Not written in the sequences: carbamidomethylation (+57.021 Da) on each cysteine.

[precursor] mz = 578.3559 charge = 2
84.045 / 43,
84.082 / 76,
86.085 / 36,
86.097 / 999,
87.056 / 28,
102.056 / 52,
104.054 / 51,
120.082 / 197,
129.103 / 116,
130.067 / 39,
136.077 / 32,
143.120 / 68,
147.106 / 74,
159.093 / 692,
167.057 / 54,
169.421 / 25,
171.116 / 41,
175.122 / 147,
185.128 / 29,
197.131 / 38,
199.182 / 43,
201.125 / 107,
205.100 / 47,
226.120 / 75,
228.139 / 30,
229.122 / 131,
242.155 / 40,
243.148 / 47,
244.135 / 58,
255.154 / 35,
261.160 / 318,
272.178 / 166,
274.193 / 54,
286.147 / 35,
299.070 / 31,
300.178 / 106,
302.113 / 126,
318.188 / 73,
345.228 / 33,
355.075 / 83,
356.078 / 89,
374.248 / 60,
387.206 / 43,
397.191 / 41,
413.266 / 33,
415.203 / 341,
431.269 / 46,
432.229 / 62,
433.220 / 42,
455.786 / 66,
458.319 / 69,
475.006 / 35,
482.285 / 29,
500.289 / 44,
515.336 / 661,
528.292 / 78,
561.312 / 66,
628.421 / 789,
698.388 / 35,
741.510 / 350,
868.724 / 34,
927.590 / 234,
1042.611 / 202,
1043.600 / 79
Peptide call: IDWLLGLAVR 99%
PTMs: none | Chemical formula: C55H90N14O13 | Theoretical neutral mass: 1154.6812 Da | Precursor error: +13.9 ppm | Intensity explained: 65% | Bonds covered: 9 of 9 | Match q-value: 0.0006 | Protein match: RNA transcription, translation and transport factor protein (RTRAF, Q9Y224) | Residues: 80-89 | Neutral mass: 1154.697 Da | Termini: one end was not made by the enzyme | Order taken from the database: none
Matched peaks: immonium L/I 86.10; internal LG-CO 143.12; immonium W 159.09; internal LG 171.12; y1+ 175.12; a2+ 201.13; b2+ 229.12; internal GLA 242.16; y2+ 274.19; y3+ 345.23; a3+ 387.21; b3-H2O+ 397.19; b3+ 415.20; y8-NH3++ 455.79; y4+ 458.32; y5+ 515.34; b4+ 528.29; y6+ 628.42; b6+ 698.39; y7+ 741.51; y8+ 927.59; y9+ 1042.61

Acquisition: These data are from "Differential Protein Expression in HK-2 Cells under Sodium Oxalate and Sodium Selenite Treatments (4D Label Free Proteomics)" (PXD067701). The sample originates from Homo sapiens. Experimental condition: strain: HK-2; material: cells. Enzymatic digestion was performed using trypsin. The peptide ions were fragmented by HCD; the mass spectrometer was Q Exactive.